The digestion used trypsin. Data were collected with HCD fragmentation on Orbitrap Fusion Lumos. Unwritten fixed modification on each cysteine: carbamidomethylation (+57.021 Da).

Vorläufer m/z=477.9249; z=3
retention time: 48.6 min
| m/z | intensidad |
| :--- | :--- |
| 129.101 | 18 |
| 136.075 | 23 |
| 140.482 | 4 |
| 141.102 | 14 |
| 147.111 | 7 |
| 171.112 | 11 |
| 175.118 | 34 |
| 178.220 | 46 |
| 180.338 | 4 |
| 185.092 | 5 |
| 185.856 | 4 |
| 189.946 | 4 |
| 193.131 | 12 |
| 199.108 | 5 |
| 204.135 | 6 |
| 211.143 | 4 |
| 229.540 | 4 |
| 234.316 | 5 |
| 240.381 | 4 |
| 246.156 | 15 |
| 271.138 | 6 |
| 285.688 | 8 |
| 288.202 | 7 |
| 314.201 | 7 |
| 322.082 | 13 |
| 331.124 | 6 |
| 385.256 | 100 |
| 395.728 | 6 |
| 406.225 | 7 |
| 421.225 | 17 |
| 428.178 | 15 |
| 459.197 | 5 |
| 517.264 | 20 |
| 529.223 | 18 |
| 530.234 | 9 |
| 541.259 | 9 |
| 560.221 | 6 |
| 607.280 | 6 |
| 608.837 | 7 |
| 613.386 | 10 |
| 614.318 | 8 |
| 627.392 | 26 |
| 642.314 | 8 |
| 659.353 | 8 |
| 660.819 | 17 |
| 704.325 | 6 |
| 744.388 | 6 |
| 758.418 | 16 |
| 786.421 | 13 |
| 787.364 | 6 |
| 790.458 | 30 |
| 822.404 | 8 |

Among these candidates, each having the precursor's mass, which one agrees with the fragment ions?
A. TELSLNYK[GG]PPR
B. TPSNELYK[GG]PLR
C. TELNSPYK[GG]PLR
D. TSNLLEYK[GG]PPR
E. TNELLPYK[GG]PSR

The answer is TPSNELYK[GG]PLR, option B. The matched b and y ions number 1 for A, 11 for B, 9 for C, 1 for D and 2 for E.

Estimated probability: 99%
Fragment assignments: {"y3": 385.256, "y1": 175.118, "y5": 790.458, "y4": 627.392, "Imm-Y": 136.075, "b5": 529.223, "PSNE internal": 428.178, "y3^2": 193.131, "a2": 171.112, "PSNEL internal": 541.259, "b6": 642.314, "a6": 614.318, "y2": 288.202, "y4^2": 314.201, "y5^2": 395.728, "SNE internal": 331.124, "PSNELY internal": 704.325, "b7-18": 787.364, "b2": 199.108, "PS internal": 185.092, "PL internal": 211.143}